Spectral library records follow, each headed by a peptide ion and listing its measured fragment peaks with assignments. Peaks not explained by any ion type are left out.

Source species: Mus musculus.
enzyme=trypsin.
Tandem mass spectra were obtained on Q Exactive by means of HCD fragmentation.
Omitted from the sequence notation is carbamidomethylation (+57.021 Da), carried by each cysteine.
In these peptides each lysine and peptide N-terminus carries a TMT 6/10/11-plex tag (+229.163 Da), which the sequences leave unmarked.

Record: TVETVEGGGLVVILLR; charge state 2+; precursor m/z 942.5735
230.171 (100) intact tag
331.218 (48) b(1)
175.119 (35) y(1)
559.329 (30) b(3)
996.660 (30) y(10)
430.287 (26) b(2)
660.379 (26) b(4)
1059.552 (23) b(9)
888.488 (17) b(6)
303.223 (14) a(1)
402.292 (12) a(2)
1325.813 (11) y(13)
1125.705 (10) y(11)
1172.636 (10) b(10)
759.447 (10) b(5)
531.334 (10) a(3)
158.093 (10) y(1)-NH3
642.366 (6) b(4)-H2O
401.287 (5) y(3)
412.276 (4) b(2)-H2O
1271.714 (4) b(11)
112.088 (4) Imm-R-NH3
632.384 (4) a(4)
199.144 (4) internal VV
1454.859 (4) y(14)
384.262 (3) y(3)-NH3
271.177 (3) y(2)-NH3
741.435 (3) b(5)-H2O
157.109 (3) y(1)-H2O
514.374 (3) y(4)
Chance of being right: 99%

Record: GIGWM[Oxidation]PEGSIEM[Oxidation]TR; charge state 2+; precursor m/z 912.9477
615.382 (100) a(4)
230.170 (86) intact tag
372.281 (83) a(2)
287.192 (82) b(1)
643.377 (73) b(4)
457.298 (65) b(3)
400.276 (56) b(2)
971.480 (42) y(9)-CH4SO
726.414 (41) b(5)-CH4SO
175.119 (37) y(1)
359.204 (33) y(3)-CH4SO
745.384 (26) y(7)-CH4SO
881.447 (25) prec-CH4SO 2+ 13C
259.197 (21) a(1)
259.140 (17) y(2)-NH3
880.946 (17) prec-CH4SO 2+
158.093 (15) y(1)-NH3
790.412 (12) b(5)
276.167 (12) y(2)
952.509 (11) b(7)-CH4SO
874.433 (10) y(8)-CH4SO
1097.567 (9) b(9)-CH4SO 13C
1338.685 (8) b(11)-CH4SO
284.124 (8) internal PEG
1096.565 (8) b(9)-CH4SO
112.087 (7) Imm-R-NH3
1035.474 (5) y(9)
601.331 (5) y(5)-CH4SO
423.202 (3) y(3)
429.305 (2) a(3)
688.364 (2) y(6)-CH4SO
Chance of being right: 99%

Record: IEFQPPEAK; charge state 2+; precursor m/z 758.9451
230.170 (100) intact tag
376.276 (37) y(1)
770.461 (35) y(5)
472.297 (30) b(2)
447.313 (18) y(2)
343.254 (18) b(1)
673.411 (17) y(4)
747.425 (17) b(4)
315.259 (14) a(1)
619.365 (13) b(3)
120.081 (8) Imm-F
591.371 (8) a(3)
444.302 (8) a(2)
719.432 (6) a(4)
881.494 (5) y(6)-NH3
576.356 (5) y(3)
102.055 (4) Imm-E
337.208 (3) y(4) 2+
395.193 (3) internal PPEA
324.156 (3) internal PPE
385.736 (2) y(5) 2+
880.503 (1) y(6)-H2O
558.343 (1) y(3)-H2O
752.451 (1) y(5)-H2O
101.072 (1) Imm-Q
Chance of being right: 99%